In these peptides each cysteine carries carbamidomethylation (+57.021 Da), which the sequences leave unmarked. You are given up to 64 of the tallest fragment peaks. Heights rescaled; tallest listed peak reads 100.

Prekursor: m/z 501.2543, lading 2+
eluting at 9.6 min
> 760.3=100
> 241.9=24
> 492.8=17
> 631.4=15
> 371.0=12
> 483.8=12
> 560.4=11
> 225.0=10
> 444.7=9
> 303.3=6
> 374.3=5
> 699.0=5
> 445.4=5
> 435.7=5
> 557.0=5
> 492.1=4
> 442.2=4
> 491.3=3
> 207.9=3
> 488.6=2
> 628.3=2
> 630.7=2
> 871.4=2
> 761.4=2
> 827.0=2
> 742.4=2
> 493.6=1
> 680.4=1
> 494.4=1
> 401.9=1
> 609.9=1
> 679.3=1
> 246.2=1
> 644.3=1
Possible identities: {"LQEADAAGAR": "99%"}
Monoisotopic mass: 1000.4938 Da; Precursor error: +0.3 ppm; Bond coverage: 7 of 9; From protein: 2-amino-3-ketobutyrate coenzyme A ligase (kbl, B2ULD3); Position in protein: 166-175; Precursor neutral mass: 1000.494 Da
Identified fragments: 760.3 = y8, 241.9 = b2, 631.4 = y7, 371.0 = b3, 560.4 = y6, 225.0 = b2-NH3, 444.7 = y9++, 303.3 = y3, 374.3 = y4, 435.7 = y9-H2O++, 557.0 = b5, 492.1 = p-H2O++, 442.2 = b4, 628.3 = b6, 761.4 = y8 13C

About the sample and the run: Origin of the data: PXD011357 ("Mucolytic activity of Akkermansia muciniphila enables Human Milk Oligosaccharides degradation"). The specimen is from Akkermansia muciniphila ATCC BAA-835. The study asks whether Akkermansia muciniphila can grow on human milk and degrade human milk oligosaccharides using its mucin-degrading enzymes. Label-free proteomics compared cells grown in basal medium with purified mucin (15 h) against cells grown with 10% human milk (48 h), with 4 biological replicates each and each gel lane cut into three slices. Digestion was done with trypsin. Acquisition details: instrument LTQ Orbitrap, fragmentation CID. The fragment scans are low resolution (about ±0.5 m/z).